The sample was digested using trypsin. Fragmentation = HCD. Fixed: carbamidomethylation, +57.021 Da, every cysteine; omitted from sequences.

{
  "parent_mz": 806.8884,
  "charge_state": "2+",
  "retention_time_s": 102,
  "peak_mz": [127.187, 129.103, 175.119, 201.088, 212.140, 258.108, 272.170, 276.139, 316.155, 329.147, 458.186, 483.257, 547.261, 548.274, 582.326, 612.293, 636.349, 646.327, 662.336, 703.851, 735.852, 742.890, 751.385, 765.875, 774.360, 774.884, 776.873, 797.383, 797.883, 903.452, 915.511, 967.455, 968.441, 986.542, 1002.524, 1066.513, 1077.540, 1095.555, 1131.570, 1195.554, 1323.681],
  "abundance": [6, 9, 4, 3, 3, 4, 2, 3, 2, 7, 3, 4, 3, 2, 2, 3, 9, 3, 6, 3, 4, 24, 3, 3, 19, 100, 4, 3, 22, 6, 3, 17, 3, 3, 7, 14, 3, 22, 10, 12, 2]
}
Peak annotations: y1 +R (175.119), y5 (636.349), y6 +D (751.385), y8 +SE (967.455), y9 +V (1066.513), y10 +E (1195.554), y11 +K (1323.681), y11++ (662.336), y12++ +M[+15.9949] (735.852), b5 (547.261), b6 +V (646.327), y8-CH4SO (903.452), y9-CH4SO (1002.524), y10-CH4SO (1131.570), y12-CH4SO++ (703.851), b5-CH4SO (483.257), b6-CH4SO (582.326), prec-H2O++ (797.883)
Possible peptides:
1. AAM[+15.9949]KEVSEDKVM[+15.9949]SR (prob. 0.99)
Modified residues: oxidation on M3 and oxidation on M12
Mass error: +1.6 ppm
Backbone bonds with an ion: 8 of 13
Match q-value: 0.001
Measured neutral mass: 1611.762 Da
Residues the ladder does not order: S7-E8, K10-S13